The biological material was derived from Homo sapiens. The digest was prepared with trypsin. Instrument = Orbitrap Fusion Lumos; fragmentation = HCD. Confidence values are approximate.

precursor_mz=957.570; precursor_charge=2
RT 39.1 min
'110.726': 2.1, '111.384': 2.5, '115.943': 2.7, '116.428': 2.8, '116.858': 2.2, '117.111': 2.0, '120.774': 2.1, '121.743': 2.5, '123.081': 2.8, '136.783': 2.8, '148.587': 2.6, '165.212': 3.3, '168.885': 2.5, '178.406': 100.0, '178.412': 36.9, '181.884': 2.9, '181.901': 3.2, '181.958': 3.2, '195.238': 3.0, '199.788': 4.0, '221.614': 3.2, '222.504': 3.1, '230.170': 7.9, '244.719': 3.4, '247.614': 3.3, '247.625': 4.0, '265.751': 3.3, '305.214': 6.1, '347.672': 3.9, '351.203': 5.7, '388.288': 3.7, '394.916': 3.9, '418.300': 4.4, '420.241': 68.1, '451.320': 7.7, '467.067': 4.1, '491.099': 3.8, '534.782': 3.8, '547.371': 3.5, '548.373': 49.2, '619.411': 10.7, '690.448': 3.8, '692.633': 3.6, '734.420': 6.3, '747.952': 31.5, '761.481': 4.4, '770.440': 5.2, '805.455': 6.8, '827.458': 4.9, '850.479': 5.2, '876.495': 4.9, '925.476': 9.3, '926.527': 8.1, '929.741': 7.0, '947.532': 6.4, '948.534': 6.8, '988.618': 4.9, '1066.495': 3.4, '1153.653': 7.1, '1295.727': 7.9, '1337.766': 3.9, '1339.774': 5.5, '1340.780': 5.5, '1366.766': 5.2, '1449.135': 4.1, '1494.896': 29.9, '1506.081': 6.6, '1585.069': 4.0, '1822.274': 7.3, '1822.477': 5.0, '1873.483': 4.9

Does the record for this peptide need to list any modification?
Yes, list a TMTpro tag on the N-terminus and a TMTpro tag on K15.

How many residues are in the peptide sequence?
Number of residues: 15.

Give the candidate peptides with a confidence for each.
[+304.2071]-DPPGVGVAGVAAAPK[+304.2071] [0.99]

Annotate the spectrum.
- 305.214: cleaved tag
- 351.203: int. PPGV
- 420.241: b1
- 451.320: y1
- 548.373: y2
- 619.411: y3
- 690.448: y4
- 747.952: y14++
- 761.481: y5
- 770.440: b5
- 827.458: b6
- 926.527: b7
- 988.618: y8
- 1153.653: b10
- 1295.727: b12
- 1366.766: b13
- 1494.896: y14

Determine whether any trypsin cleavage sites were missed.
No.

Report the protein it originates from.
Tyrosine-protein kinase ABL2 (ABL2, P42684), residues 875 to 889.

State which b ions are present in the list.
b1, b5, b6, b7, b10, b12 and b13.

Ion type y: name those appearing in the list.
y1, y2, y3, y4, y5, y8 and y14.